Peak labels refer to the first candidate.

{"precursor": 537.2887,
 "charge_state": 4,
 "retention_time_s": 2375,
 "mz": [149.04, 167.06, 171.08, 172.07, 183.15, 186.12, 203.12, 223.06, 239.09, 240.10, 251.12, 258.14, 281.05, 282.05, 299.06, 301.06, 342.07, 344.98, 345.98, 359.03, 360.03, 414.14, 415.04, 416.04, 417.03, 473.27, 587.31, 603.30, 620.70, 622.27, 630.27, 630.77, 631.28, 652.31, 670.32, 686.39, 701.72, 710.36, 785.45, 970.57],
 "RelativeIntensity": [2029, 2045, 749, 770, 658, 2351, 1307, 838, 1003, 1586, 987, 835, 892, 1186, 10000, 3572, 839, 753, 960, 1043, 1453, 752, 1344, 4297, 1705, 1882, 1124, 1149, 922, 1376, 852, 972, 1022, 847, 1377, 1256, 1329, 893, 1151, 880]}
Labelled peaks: 473.27 -> y4, 587.31 -> y5, 686.39 -> y6, 785.45 -> y7, 970.57 -> y9, 258.14 -> y2-NH3, 240.10 -> b2-H2O, 670.32 -> b6-H2O
ID: EQNTKSPLFMGKVVNPTQK
Reliability: highly likely
PTMs: none
Chemical formula: C94H156N26O29S
Calculated mass: 2145.1252 Da
Share of listed intensity explained: 17%
Cleavages seen: 5 of 18
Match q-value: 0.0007
Protein: Alpha-1-antitrypsin (SERPINA1, P01009)
Taxon: Homo sapiens
Measured neutral mass: 2145.126 Da

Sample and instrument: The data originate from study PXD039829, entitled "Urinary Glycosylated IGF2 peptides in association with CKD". Origin (species): Homo sapiens. Sample conditions: material: urine; method: CE-MS/MS, Orbitrap Velos, positive mode, HCD. Sample preparation did not include digestion with a protease.